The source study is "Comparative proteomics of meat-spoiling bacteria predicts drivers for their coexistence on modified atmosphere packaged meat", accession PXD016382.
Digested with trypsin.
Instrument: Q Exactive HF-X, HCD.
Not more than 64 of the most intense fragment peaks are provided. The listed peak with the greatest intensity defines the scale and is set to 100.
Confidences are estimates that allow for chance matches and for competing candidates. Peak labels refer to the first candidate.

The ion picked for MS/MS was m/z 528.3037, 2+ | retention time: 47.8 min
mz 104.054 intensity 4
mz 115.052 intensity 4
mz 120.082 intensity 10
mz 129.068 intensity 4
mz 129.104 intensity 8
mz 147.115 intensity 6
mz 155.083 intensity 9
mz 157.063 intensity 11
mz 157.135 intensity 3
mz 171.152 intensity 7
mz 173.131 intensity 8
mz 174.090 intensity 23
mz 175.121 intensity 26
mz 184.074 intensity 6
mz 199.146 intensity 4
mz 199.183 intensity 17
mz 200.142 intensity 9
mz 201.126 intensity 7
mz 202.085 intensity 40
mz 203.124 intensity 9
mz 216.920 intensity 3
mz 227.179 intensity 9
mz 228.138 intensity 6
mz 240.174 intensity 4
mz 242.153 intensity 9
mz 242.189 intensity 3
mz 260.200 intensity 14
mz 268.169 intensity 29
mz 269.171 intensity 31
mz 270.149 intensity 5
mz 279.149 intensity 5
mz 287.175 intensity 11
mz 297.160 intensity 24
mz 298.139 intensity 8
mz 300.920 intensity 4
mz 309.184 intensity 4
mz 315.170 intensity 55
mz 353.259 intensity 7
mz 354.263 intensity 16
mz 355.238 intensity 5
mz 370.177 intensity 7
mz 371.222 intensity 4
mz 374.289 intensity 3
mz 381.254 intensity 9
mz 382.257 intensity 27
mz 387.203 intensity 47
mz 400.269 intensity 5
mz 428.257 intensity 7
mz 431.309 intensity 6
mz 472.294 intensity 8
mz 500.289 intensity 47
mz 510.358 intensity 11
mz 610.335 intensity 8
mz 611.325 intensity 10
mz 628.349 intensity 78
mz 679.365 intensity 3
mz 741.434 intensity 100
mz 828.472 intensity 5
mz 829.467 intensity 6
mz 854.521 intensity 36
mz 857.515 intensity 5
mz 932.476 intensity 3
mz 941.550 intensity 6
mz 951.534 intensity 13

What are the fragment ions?
int(SL-CO) (173.131); a2 (174.090); y1 (175.121); b2-H2O (184.074); int(LL-CO) (199.183); int(SL) (201.126); b2 (202.085); int(LL) (227.179); int(LQ) (242.153); a3 (287.175); b3-H2O (297.160); b3 (315.170); int(LLQ) (355.238); y3-NH3 (370.177); y6++ (371.222); y3 (387.203); b4 (428.257); y4 (500.289); y5-H2O (610.335); y5-NH3 (611.325); y5 (628.349); y6 (741.434); y7 (854.521); y8 (941.550)

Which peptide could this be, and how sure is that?
NSLLQLPDR
Reliability: almost certain, 99%
Other candidates: nothing close

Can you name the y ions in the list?
y1, y3, y4, y5, y6, y7 and y8.

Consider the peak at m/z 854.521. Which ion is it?
The ion y7 accounts for m/z 854.521: the last 7 residues (LLQLPDR), charge 1+.

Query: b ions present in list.
b2, b3 and b4.